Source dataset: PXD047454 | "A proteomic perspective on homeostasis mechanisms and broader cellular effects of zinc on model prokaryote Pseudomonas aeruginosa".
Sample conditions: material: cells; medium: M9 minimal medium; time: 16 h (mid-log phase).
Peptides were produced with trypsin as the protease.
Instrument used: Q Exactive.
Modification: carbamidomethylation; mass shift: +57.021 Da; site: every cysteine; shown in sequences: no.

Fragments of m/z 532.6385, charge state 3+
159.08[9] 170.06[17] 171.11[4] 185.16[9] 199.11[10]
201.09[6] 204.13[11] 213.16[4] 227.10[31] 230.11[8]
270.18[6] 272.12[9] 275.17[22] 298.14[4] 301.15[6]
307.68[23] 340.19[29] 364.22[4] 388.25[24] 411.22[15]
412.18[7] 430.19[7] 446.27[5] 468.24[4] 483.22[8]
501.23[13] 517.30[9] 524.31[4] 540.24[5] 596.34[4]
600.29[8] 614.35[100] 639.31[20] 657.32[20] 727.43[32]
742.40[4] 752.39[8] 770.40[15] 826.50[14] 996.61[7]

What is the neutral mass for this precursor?
1594.894 Da; that is (m/z − 1.00728) times 3.

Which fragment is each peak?
y2 +GK at 204.13, y3 +A at 275.17, y4 +L at 388.25, y5 +E at 517.30, y6 +P at 614.35, y6++ at 307.68, y7 +L at 727.43, y7++ at 364.22, y8 +V at 826.50, y10 +GL at 996.61, b2 +TG at 159.08, b3 +A at 230.11, b4 +A at 301.15, b5 +E at 430.19, b6 +A at 501.23, b7 +V at 600.29, b8 +G at 657.32, b9 +L at 770.40, y6-H2O at 596.34, b5-H2O at 412.18, b6-H2O at 483.22, b8-H2O at 639.31, b9-H2O at 752.39, internal AV at 171.11, internal LV-CO at 185.16, internal PE-CO at 199.11, internal AE at 201.09, internal LV at 213.16, internal PE at 227.10, internal VGL at 270.18, internal AAE at 272.12, internal LPE at 340.19, internal PELA at 411.22, internal PELAG at 468.24

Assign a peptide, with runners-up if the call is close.
TGAAEAVGLVLPELAGK - very strong

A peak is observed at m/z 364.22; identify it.
The ion at m/z 364.22 is y7++, corresponding to the last 7 residues (LPELAGK), charge 2+.

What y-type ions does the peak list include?
y2, y3, y4, y5, y6, y7, y8 and y10.

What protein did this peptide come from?
Glyceraldehyde-3-phosphate dehydrogenase (gap, P27726), residues 212 to 228.